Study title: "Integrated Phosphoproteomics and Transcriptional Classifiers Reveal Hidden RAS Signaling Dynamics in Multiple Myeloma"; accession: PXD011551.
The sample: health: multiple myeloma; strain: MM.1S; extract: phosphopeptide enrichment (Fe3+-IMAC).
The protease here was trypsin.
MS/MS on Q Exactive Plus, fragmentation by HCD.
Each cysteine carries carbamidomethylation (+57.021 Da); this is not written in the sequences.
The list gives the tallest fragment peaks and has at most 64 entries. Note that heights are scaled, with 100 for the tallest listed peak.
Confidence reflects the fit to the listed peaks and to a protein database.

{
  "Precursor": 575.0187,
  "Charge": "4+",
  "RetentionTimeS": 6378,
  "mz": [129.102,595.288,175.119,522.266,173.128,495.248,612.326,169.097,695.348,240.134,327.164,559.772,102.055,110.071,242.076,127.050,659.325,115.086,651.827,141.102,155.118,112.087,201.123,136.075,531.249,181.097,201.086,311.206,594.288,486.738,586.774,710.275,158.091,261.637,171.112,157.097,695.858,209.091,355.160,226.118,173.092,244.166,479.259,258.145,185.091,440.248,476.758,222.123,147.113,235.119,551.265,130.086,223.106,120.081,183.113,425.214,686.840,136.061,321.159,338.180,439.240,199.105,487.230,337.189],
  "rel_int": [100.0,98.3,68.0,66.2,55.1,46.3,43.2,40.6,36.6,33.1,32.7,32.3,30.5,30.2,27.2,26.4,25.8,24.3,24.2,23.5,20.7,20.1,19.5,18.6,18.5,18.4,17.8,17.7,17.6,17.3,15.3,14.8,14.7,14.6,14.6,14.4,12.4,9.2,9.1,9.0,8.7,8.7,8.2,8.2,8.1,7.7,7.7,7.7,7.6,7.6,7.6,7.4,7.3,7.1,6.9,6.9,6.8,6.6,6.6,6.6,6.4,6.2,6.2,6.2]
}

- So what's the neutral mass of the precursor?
  First m/z − 1.00728, then × 4: 2296.046 Da.

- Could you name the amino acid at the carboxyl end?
  The residue is arginine (R).

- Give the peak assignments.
  175.119 → y1
338.180 → y2
425.214 → y3
522.266 → y4
261.637 → y4++
659.325 → y5
495.248 → y8++
559.772 → y9++
595.288 → y10++
651.827 → y11++
695.348 → y12++
710.275 → b6
158.091 → y1-NH3
321.159 → y2-NH3
486.738 → y8-NH3++
586.774 → y10-NH3++
686.840 → y12-NH3++
242.076 → b3-H3PO4
355.160 → b4-H3PO4
157.097 → int(PS-CO)
171.112 → int(PT-CO)
173.092 → int(AE-CO)
173.128 → int(SI-CO)
181.097 → int(PT-H2O)
183.113 → int(SI-H2O)
185.091 → int(PS)
199.105 → int(PT)
201.086 → int(AE)
201.123 → int(SI)
235.119 → int(HP)
240.134 → int(KE-H2O)
258.145 → int(KE)
102.055 → imm E
110.071 → imm H
112.087 → imm R-NH3
136.075 → imm Y

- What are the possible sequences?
  1) GDS(+79.97)LKEPTSIAESSRHPSYR | very strong

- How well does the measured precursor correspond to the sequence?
  Taking 575.0194 as the calculated m/z, the error equals -1.2 ppm.

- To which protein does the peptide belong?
  Palmitoyltransferase ZDHHC5 (ZDHHC5, Q9C0B5), residues 378 to 397.

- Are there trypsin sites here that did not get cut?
  No cut occurred after K5 and R15, so the count is 2.